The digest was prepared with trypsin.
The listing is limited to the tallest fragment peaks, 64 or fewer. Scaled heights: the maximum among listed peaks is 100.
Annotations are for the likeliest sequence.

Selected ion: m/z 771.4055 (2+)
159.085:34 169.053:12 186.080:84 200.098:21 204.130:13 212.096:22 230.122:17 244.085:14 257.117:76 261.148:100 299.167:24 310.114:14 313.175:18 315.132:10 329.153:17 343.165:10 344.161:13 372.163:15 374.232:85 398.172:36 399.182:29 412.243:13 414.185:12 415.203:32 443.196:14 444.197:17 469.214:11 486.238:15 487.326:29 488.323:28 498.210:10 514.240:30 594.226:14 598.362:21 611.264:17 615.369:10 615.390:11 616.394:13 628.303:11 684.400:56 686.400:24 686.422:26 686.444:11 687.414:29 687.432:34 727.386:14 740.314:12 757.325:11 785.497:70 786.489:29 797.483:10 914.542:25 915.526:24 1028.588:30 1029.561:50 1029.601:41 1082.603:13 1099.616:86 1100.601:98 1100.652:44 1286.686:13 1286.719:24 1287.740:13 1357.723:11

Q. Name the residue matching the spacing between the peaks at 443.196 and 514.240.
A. Here the gap is 71.044, a match for alanine (A) with its residue mass of 71.037.

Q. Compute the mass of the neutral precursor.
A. 1540.796 Da, obtained as 2 × (m/z − 1.00728).

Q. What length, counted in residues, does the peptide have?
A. The peptide has 15 residues.

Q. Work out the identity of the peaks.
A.
487.33 → y5
615.39 → y6 +Q
686.42 → y7 +A
785.50 → y8 +V
914.54 → y9 +E
1028.59 → y10 +N
1099.62 → y11 +A
443.20 → b4
514.24 → b5 +A
757.33 → b7 +NE
598.36 → y6-NH3
1082.60 → y11-NH3
727.39 → y14-NH3²⁺
611.26 → b6-NH3
740.31 → b7-NH3
315.13 → int. ANE
343.17 → int. NEV

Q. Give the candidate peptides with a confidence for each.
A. ANAWANEVAQILGGK (0.99)